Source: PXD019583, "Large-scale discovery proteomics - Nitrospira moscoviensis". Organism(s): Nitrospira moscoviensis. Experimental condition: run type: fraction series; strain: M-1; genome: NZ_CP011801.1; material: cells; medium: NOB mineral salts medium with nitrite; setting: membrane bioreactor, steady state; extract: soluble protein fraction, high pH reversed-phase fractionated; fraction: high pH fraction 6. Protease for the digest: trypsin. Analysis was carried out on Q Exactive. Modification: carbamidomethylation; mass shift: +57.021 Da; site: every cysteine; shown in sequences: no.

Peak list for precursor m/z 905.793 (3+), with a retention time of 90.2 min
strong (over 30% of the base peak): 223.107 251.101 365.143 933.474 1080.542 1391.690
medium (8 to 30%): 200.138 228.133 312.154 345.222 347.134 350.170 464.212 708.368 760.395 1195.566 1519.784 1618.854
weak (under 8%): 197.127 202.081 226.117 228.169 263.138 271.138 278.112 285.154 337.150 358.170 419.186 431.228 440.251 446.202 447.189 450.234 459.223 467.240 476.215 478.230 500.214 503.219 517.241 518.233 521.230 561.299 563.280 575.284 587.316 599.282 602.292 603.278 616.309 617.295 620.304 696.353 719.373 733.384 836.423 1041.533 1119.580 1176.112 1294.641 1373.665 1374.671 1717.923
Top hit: SYNLGVNSYVVKPVDFPQFTDAVR
Estimated confidence: 0.99
Other possibilities: none in contention
Formula: C125H187N31O37
Share of listed intensity explained: 89%
Protein: Response regulator receiver protein (NITMOv2_2679, A0A0K2GDQ9)
Neutral mass: 2714.357 Da
Peak annotations: 1391.690 y12, 223.107 a2, 365.143 b3, 1080.542 y9, 251.101 b2, 933.474 y8, 345.222 y3, 1519.784 y13, 464.212 int VNSY, 200.138 int NL-CO, 1195.566 y10, 760.395 y13++, 228.133 int NL, 1618.854 y14, 708.368 y6, 312.154 int PVD, 347.134 b3-H2O, 350.170 int SYV, 1119.580 y20++, 228.169 int VK, 337.150 a3, 278.112 int YN, 285.154 int NLG, 1717.923 y15, 467.240 y8++, 202.081 int NS, 561.299 y5, 696.353 y12++, 1041.533 y18++, 617.295 b6-NH3, 836.423 y7, 478.230 b4, 226.117 int PQ, 459.223 int PVDF, 517.241 b5-H2O, 263.138 int YV, 1374.671 y12-NH3, 271.138 int GVN, 1294.641 y11, 450.234 a4, 616.309 b6-H2O, 358.170 int GVNS, 197.127 int PV, 1176.112 y21++, 1373.665 y12-H2O, 440.251 int KPVD